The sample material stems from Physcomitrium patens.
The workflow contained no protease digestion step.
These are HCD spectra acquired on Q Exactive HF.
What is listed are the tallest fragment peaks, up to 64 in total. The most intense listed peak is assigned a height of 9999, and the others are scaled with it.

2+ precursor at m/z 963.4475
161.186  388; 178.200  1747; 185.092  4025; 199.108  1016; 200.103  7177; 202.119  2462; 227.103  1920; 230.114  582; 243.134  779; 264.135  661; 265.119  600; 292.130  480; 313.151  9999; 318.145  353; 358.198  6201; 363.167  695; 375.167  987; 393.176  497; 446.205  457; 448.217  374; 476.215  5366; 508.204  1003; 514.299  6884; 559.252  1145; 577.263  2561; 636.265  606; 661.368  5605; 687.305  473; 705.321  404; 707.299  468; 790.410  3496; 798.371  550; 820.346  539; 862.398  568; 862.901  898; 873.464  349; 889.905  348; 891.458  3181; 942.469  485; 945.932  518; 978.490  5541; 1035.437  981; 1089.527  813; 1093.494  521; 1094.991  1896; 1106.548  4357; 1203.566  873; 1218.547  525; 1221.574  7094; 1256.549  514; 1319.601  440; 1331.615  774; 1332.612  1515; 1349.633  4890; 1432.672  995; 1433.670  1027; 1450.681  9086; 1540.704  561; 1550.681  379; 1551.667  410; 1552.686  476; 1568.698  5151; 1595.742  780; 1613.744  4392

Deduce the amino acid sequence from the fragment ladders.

From precursor m/z 963.4475 and charge 2+, the neutral mass comes to 1924.880 Da.

y ladder, starting at 19.018 for water plus a proton, read from the C-terminus:
y? 358.198: +339.180 = a stretch of undetermined residues
y? 514.299: +156.101 = R
y? 661.368: +147.069 = F
y? 790.410: +129.042 = E
y? 891.458: +101.048 = T
y? 978.490: +87.032 = S
y? 1106.548: +128.058 = Q
y? 1221.574: +115.026 = D
y? 1349.633: +128.059 = Q
y? 1450.681: +101.048 = T
y? 1613.744: +163.063 = Y
Subtract the last y ion from the whole peptide (MH+): 312.14 = a stretch of undetermined residues

b ladder, starting at 1.007 for a proton, read from the N-terminus:
b2 185.092: +184.085 = tentatively P + S, order unknown
b3 313.151: +128.059 = Q
b4 476.215: +163.064 = Y
b5 577.263: +101.048 = T
b6 705.321: +128.058 = Q
b7 820.346: +115.025 = D
b9 1035.437: +215.091 = tentatively N + T, or Q + S, order unknown
b? 1568.698: +533.261 = a stretch of undetermined residues
Spacing between the final b ion and MH+ minus water: 339.18 = a stretch of undetermined residues

Result: (184.085 Da)QYTQDQSTEFR(339.180 Da), incomplete where a mass is shown.

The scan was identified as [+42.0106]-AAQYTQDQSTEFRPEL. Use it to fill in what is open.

- [+42.0106]-AA: calculated 184.085, observed 184.085
- PEL: calculated 339.179, observed 339.180
Its calculated mass is 1924.880 Da, and the precursor gives 1924.880.

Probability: 0.99
Ions assigned:
- 358.198: y3 +PEL
- 514.299: y4 +R
- 661.368: y5 +F
- 790.410: y6 +E
- 891.458: y7 +T
- 978.490: y8 +S
- 1106.548: y9 +Q
- 1221.574: y10 +D
- 1349.633: y11 +Q
- 1450.681: y12 +T
- 1613.744: y13 +Y
- 185.092: b2 +[+42.0106]-AA
- 313.151: b3 +Q
- 476.215: b4 +Y
- 577.263: b5 +T
- 705.321: b6 +Q
- 820.346: b7 +D
- 1035.437: b9 +QS
- 1568.698: b13
- 243.134: y2-H2O
- 1089.527: y9-NH3
- 1203.566: y10-H2O
- 1331.615: y11-H2O
- 1332.612: y11-NH3
- 1432.672: y12-H2O
- 1595.742: y13-H2O
- 798.371: y13-H2O²⁺
- 862.398: y14-H2O²⁺
- 862.901: y14-NH3²⁺
- 559.252: b5-H2O
- 687.305: b6-H2O
- 1550.681: b13-H2O
- 1551.667: b13-NH3
- 448.217: a4
- 1540.704: a13
- 199.108: int. PE-CO
- 200.103: int. AQ
- 202.119: int. TQ-CO
- 227.103: int. PE
- 230.114: int. TQ
- 264.135: int. QY-CO
- 265.119: int. YT
- 292.130: int. QY
- 363.167: int. AQY
- 375.167: int. QYT-H2O
- 393.176: int. QYT
- 508.204: int. YTQD
- 1433.670: y12-H2O+i